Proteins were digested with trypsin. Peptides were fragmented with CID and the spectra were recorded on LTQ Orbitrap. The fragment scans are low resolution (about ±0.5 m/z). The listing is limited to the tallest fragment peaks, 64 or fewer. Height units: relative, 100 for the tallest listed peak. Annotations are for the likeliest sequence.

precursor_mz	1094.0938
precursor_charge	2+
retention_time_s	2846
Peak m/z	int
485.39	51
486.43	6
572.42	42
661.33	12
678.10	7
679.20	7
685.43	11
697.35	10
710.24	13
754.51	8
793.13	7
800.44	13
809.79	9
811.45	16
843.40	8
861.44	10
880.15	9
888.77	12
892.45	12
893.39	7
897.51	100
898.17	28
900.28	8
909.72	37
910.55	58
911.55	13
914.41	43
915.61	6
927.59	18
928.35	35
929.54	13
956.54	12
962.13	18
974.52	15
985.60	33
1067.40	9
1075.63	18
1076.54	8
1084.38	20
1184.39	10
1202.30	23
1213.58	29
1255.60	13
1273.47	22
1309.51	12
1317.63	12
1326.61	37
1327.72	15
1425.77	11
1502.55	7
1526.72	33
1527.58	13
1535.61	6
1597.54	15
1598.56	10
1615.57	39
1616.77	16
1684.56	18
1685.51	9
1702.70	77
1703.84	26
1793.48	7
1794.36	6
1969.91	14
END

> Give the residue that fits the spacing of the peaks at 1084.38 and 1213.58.
Gap 129.20: glutamate (E), residue mass 129.04.

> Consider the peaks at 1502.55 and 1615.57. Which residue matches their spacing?
The spacing comes out at 113.02. That corresponds to leucine or isoleucine (L/I), residue mass 113.08.

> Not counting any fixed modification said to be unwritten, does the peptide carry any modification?
No, nothing to report.

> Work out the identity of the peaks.
y_5 at 485.39, y_6 at 572.42, y_7 at 685.43, y_8 at 800.44, y_9 at 914.41, y_10 at 985.60, y_11 at 1084.38, y_12 at 1213.58, y_13 at 1326.61, y_14 at 1425.77, y_15 at 1526.72, y_18²⁺ at 897.51, y_19²⁺ at 962.13, b_6 at 661.33, b_8 at 861.44, b_9 at 974.52, b_11 at 1202.30, b_12 at 1273.47, b_14 at 1502.55, b_15 at 1615.57, b_16 at 1702.70, b_19 at 1969.91, y_11-NH3 at 1067.40, y_13-NH3 at 1309.51, y_16-H2O²⁺ at 811.45, b_8-H2O at 843.40, b_9-H2O at 956.54, b_11-H2O at 1184.39, b_12-H2O at 1255.60, y_5 13C at 486.43, y_9 13C at 915.61, y_13 13C at 1327.72, y_15 13C at 1527.58, b_15 13C at 1616.77, b_16 13C at 1703.84

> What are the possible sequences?
1. TYEPGITVLEVANDISPGLAK	90%

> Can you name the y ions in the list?
y5, y6, y7, y8, y9, y10, y11, y12, y13, y14, y15, y18 and y19.

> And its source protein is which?
Threonine--tRNA ligase (thrZ, A0A1F2PGB1, Acetobacterium wieringae), residues 13 to 33 (not unique: other genes encoding it, 1).